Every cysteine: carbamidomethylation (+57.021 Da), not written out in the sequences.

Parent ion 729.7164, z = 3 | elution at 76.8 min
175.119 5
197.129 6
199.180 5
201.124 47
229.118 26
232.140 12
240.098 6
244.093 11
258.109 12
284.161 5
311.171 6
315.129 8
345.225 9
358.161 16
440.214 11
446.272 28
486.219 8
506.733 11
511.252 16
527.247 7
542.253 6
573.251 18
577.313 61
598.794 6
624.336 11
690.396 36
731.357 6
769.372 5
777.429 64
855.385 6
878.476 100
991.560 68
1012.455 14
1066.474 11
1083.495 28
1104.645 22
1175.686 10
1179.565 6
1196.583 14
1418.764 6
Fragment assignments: y1 175.119; y2 232.140; y3 345.225; y4 446.272; y5 577.313; y6 690.396; y7 777.429; y8 878.476; y9 991.560; y10 1104.645; y11 1175.686; y13 1418.764; b2 229.118; b3 358.161; b4 486.219; b5 573.251; b7 769.372; b9 1012.455; b10 1083.495; b11 1196.583; b10-NH3 1066.474; a2 201.124; PV internal 197.129; EQ-H2O internal 240.098; NE internal 244.093; EQ internal 258.109; SPV internal 284.161; PVN internal 311.171; NEA internal 315.129; PVNE internal 440.214; PVNEA internal 511.252; PVNEAI internal 624.336
Putative IDs:
- DLEQSPVNEAIITSIMTLGR [almost certain]
Mods: none
Monoisotopic mass: 2186.1253 Da
Error: +1.0 ppm
Intensity explained: 93%
Backbone bonds with an ion: 16 of 19
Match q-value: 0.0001
From protein: Slr1103 protein (slr1103, P72747)
Residues: 630-649
Order not fixed by the main ion series: D1-L2, P6-V7, N8-E9

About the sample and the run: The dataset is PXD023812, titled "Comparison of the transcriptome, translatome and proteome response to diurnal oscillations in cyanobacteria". Sample organism: Synechocystis sp. PCC 6803 substr. GT-I. Recorded for this sample: strain: PCC 6803 substrain GT-I; material: cells; medium: BG-11; setting: turbidostat photobioreactor, artificial day-night light regime, 7% CO2. Proteins were digested with trypsin. Acquisition details: instrument Q Exactive HF, fragmentation HCD.